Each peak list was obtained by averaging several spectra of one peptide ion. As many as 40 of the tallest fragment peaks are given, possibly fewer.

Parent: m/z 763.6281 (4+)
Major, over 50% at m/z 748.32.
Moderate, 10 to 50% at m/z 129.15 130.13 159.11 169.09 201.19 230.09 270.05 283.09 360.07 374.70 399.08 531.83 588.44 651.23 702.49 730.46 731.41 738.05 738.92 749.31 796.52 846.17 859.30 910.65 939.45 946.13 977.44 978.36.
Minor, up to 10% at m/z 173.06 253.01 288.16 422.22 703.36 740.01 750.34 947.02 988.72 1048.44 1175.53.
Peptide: WTEPGQEIDVHSVIVEALATQPNDSTSK
Est. probability: 90%
Next best: none
Molecular formula: C132H207N35O48 | Intensity explained: 61%
Fragment assignments: 422.22 = y4 | 651.23 = y6 | 748.32 = y7 | 374.70 = y7^2+ | 977.44 = y9 | 1048.44 = y10 | 288.16 = b2 | 796.52 = b14^2+ | 846.17 = b15^2+ | 910.65 = b16^2+ | 946.13 = b17^2+ | 129.15 = y1-H2O | 130.13 = y1-NH3 | 859.30 = y8-NH3 | 270.05 = b2-H2O | 399.08 = b3-H2O | 159.11 = immonium W | 749.31 = y7 isotope | 978.36 = y9 isotope

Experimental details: Organism of origin: Zea mays. Peptide fragmentation: HCD. Fragment masses are of low resolution, good to about 0.5 m/z.